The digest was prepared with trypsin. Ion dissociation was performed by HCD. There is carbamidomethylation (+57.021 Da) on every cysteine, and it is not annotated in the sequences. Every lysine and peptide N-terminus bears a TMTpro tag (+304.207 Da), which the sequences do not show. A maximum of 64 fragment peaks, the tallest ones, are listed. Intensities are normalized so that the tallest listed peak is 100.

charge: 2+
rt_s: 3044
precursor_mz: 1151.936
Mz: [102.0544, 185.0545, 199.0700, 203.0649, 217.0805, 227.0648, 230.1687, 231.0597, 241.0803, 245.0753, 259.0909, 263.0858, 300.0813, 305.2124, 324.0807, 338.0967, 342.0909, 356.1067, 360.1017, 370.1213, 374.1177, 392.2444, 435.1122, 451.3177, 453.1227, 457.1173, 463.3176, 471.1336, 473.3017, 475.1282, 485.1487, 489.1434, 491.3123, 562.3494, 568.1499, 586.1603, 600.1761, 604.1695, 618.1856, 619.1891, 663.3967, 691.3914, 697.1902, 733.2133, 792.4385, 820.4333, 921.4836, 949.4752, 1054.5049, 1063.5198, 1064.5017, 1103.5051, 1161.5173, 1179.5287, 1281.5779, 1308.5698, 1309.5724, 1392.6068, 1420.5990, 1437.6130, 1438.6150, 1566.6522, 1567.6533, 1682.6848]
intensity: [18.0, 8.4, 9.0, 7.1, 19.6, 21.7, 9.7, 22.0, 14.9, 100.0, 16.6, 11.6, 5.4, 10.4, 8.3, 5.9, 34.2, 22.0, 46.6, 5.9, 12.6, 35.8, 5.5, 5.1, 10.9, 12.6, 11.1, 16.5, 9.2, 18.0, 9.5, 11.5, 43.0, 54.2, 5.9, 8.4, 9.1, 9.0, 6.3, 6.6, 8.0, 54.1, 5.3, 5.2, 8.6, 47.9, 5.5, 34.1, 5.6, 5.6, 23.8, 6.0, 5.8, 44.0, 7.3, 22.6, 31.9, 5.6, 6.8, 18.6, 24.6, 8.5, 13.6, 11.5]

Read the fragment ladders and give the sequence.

At charge 2+, a precursor m/z of 1151.936 gives a neutral mass of 2301.857 Da.

We read the b series from the N-terminus, starting from a proton (1.007):
b1 392.2444: +391.2371 = S with the terminal +304.21
b2 491.3123: +99.0679 = V
b3 562.3494: +71.0371 = A
b4 691.3914: +129.0420 = E
b5 820.4333: +129.0419 = E
b6 949.4752: +129.0419 = E
b7 1064.5017: +115.0265 = D
b8 1179.5287: +115.0270 = D
b9 1308.5698: +129.0411 = E
b10 1437.6130: +129.0432 = E
b11 1566.6522: +129.0392 = E
Delta mass, final b ion to full peptide (MH+ minus water): 718.20 = an unassigned stretch

Result: SVAEEEDDEEE<gap 718.20>, incomplete where a mass is shown.

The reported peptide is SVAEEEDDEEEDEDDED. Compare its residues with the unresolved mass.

- DEDDED: calculated 718.193, observed 718.20
Whole peptide: calculated 2301.858 Da, measured 2301.857.

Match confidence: confident
Peak labels:
102.05: immonium E
203.06: int DD-CO
231.06: int DD
241.08: int EE-H2O
245.08: y2-H2O
259.09: int EE
263.09: y2
305.21: whole tag
356.11: int EED-H2O
360.10: y3-H2O
374.12: int EED
392.24: b1
463.32: a2
473.30: b2-H2O
475.13: y4-H2O
489.14: int EEDD
491.31: b2
562.35: b3
604.17: y5-H2O
663.40: a4
691.39: b4
792.44: a5
820.43: b5
921.48: a6
949.48: b6
1064.50: b7
1161.52: b8-H2O
1179.53: b8
1308.57: b9
1309.57: b9 isotope
1437.61: b10
1438.62: b10 isotope
1566.65: b11
1567.65: b11 isotope